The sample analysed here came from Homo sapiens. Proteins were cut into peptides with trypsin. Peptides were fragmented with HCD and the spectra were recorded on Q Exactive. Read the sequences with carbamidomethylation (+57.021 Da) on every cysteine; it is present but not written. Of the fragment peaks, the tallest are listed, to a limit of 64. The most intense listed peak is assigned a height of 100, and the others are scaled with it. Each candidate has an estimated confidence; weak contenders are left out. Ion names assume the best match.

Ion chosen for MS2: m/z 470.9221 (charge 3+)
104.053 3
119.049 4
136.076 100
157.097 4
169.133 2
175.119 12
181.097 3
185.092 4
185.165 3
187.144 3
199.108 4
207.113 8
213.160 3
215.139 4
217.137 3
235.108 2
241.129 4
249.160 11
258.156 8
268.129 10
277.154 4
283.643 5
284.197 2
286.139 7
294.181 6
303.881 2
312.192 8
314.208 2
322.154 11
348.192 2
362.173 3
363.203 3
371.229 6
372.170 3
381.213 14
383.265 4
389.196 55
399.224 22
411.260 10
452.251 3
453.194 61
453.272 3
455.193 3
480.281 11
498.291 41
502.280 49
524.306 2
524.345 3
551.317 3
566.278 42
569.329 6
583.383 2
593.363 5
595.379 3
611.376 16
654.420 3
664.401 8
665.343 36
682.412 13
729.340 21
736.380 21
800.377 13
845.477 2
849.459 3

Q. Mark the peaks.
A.
y1 175.119
y2 322.154
y3 453.194
y4 566.278
y4²⁺ 283.643
y5 729.340
y6 800.377
b2 185.092
b3 286.139
b4 399.224
b5 498.291
b6 611.376
b7 682.412
b8 845.477
y2-CH4SO 258.156
y3-CH4SO 389.196
y4-CH4SO 502.280
y5-CH4SO 665.343
y6-CH4SO 736.380
y7-CH4SO 849.459
b3-H2O 268.129
b4-H2O 381.213
b5-H2O 480.281
b6-H2O 593.363
b7-H2O 664.401
a2 157.097
a4 371.229
a6 583.383
a7 654.420
int. PT-H2O 181.097
int. LV-CO 185.165
int. TL-CO 187.144
int. PT 199.108
int. AY-CO 207.113
int. LV 213.160
int. TL 215.139
int. AY 235.108
int. YL-CO 249.160
int. YL 277.154
int. VIA 284.197
int. PTL-H2O 294.181
int. PTL 312.192
int. TLV 314.208
int. IAY 348.192
int. PTLV 411.260
int. PTLVI 524.345
int. PTLVIA 595.379
M immonium 104.053
Y immonium 136.076

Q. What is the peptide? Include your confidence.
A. SPTLVIAYLMM(ox)R
Reliability: 95%

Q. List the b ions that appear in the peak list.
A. b2, b3, b4, b5, b6, b7 and b8.

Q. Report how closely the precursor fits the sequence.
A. theoretical_mz=470.9210; error=+2.4 ppm.